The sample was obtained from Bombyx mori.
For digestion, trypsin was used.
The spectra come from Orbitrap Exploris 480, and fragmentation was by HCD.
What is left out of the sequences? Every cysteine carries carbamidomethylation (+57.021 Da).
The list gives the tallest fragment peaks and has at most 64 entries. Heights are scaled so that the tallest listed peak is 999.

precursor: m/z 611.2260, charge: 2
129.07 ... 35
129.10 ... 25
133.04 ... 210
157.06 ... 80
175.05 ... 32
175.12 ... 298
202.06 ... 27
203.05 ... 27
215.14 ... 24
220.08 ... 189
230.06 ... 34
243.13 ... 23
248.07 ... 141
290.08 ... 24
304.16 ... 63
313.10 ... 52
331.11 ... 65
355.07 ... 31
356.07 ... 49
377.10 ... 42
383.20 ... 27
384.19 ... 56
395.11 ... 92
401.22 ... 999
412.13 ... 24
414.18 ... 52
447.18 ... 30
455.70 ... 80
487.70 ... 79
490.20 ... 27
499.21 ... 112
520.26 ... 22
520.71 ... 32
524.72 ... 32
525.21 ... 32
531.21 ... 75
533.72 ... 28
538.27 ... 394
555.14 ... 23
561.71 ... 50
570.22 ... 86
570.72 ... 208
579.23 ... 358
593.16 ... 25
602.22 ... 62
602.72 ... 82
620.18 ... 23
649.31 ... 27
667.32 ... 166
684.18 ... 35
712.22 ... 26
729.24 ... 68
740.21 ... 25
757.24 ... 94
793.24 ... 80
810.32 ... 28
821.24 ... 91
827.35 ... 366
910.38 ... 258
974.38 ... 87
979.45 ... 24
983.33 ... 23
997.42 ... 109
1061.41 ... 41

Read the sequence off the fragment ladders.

Precursor m/z 611.2260, charge 2+, neutral mass 1220.437 Da.

Here is the y series, read from the C-terminus and starting from water plus a proton (19.018):
y1 175.12: +156.10 = R
y2 304.16: +129.04 = E
y3 401.22: +97.06 = P
y4 538.27: +137.05 = H
y5 667.32: +129.05 = E
y6 827.35: +160.03 = C(+57.02)
y7 974.38: +147.03 = M(+15.99)
y8 1061.41: +87.03 = S
The gap from the last y ion to the whole peptide (MH+) is 160.03, which corresponds to C(+57.02)

b ladder as read from the N-terminus, with a proton (1.007) as the base:
b2 248.07: +247.06 = a mass that would fit C(+57.02) + S
b3 395.11: +147.04 = M(+15.99)
b4 555.14: +160.03 = C(+57.02)
b5 684.18: +129.04 = E
b6 821.24: +137.06 = H
Subtract the last b ion from the whole peptide (MH+, less water): 382.19 = an unread stretch

Calculated mass 1220.437 Da; matched peptide CSM[+15.9949]CEHPER.

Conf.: confident
Ions assigned:
m/z 175.12: y1
m/z 304.16: y2
m/z 401.22: y3
m/z 538.27: y4
m/z 667.32: y5
m/z 827.35: y6
m/z 414.18: y6++
m/z 974.38: y7
m/z 487.70: y7++
m/z 1061.41: y8
m/z 531.21: y8++
m/z 248.07: b2
m/z 395.11: b3
m/z 555.14: b4
m/z 684.18: b5
m/z 821.24: b6
m/z 383.20: y3-H2O
m/z 384.19: y3-NH3
m/z 520.26: y4-H2O
m/z 649.31: y5-H2O
m/z 810.32: y6-NH3
m/z 910.38: y7-CH4SO
m/z 455.70: y7-CH4SO++
m/z 997.42: y8-CH4SO
m/z 499.21: y8-CH4SO++
m/z 230.06: b2-H2O
m/z 331.11: b3-CH4SO
m/z 377.10: b3-H2O
m/z 620.18: b5-CH4SO
m/z 757.24: b6-CH4SO
m/z 133.04: a1
m/z 220.08: a2
m/z 793.24: a6
m/z 579.23: p-CH4SO++
m/z 602.22: p-H2O++
m/z 602.72: p-NH3++
m/z 290.08: internal CE